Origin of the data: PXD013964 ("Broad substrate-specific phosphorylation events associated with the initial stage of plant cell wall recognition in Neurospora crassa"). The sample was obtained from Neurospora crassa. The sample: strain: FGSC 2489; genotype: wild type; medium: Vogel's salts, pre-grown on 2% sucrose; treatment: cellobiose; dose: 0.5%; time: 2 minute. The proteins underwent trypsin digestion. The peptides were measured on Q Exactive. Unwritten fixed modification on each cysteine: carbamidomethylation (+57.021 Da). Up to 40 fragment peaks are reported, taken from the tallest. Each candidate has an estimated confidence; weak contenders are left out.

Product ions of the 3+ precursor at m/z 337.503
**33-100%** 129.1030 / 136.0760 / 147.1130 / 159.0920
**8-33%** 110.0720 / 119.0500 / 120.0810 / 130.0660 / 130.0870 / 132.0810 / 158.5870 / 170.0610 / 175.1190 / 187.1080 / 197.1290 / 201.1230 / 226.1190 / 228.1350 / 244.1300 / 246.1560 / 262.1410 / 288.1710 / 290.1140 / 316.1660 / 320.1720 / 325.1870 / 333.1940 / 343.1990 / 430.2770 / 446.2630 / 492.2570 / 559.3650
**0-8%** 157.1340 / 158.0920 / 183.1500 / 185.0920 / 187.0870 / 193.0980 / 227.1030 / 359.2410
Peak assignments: 147.1130 = y(1); 333.1940 = y(2); 244.1300 = b(2); 343.1990 = b(3); 129.1030 = y(1)-H2O; 130.0870 = y(1)-NH3; 316.1660 = y(2)-NH3; 158.5870 = y(2)-NH3^2; 226.1190 = b(2)-H2O; 227.1030 = b(2)-NH3; 325.1870 = b(3)-H2O; 136.0760 = immonium Y; 159.0920 = immonium W
Call: KDVDGYWK (highly likely)
PTMs: none | Theoretical neutral mass: 1009.4869 Da | Share of listed intensity explained: 53% | Bond coverage: 4 of 7 | Source protein: ADP,ATP carrier protein (aac, P02723) | Organism: Neurospora crassa